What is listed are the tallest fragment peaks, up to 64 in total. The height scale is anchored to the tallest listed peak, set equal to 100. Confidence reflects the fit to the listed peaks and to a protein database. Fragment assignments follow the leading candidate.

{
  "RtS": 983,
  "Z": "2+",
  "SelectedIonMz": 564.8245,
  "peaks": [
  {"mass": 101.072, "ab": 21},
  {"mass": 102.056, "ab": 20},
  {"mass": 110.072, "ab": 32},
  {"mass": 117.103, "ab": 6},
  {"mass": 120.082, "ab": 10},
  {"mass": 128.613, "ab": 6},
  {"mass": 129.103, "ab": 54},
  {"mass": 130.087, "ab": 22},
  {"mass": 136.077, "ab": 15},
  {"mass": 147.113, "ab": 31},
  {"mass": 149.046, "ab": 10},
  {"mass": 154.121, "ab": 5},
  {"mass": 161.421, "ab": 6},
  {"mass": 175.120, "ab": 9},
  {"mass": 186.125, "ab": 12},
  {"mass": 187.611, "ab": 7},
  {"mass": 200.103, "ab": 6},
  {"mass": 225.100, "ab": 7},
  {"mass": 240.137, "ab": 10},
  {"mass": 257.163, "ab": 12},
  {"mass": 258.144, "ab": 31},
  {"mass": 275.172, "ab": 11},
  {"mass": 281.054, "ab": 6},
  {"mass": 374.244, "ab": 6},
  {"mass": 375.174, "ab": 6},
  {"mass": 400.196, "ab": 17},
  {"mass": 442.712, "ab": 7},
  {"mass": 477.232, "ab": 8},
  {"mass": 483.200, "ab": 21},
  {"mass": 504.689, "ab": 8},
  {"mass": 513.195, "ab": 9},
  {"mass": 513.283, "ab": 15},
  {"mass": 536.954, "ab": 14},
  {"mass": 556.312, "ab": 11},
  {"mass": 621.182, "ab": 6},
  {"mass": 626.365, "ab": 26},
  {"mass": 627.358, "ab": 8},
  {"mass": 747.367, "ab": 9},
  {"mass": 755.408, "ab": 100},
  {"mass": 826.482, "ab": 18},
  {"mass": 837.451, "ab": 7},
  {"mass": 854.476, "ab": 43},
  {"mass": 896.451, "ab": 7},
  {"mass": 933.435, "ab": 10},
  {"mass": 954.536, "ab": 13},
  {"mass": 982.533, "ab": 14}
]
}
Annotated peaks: 147.113 y1 +K, 275.172 y2 +Q, 374.244 y3 +V, 400.196 b3 +RQD, 513.283 b4 +L, 626.365 b5 +I, 755.408 b6 +E, 854.476 b7 +V, 982.533 b8 +Q, 129.103 y1-18, 130.087 y1-17, 257.163 y2-18, 258.144 y2-17, 954.536 y8-18, 837.451 b7-17, 826.482 a7, 556.312 parent-17^2, 101.072 immonium Q, 102.056 immonium E
Interpretation: RQDLIEVQK 99%
Modified residues: none
Elemental formula: C48H85N15O16
Protein match: Translation initiation factor IF-2, mitochondrial (IFM1, P25038)
Protein positions: 421-429
Species: Saccharomyces cerevisiae

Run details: The sample is from Saccharomyces cerevisiae. Sample conditions: material: mitochondria; genotype: fmp40 deletion; method: Orbitrap Exploris 480, DDA positive mode. Digestion: trypsin. Fragmentation by HCD.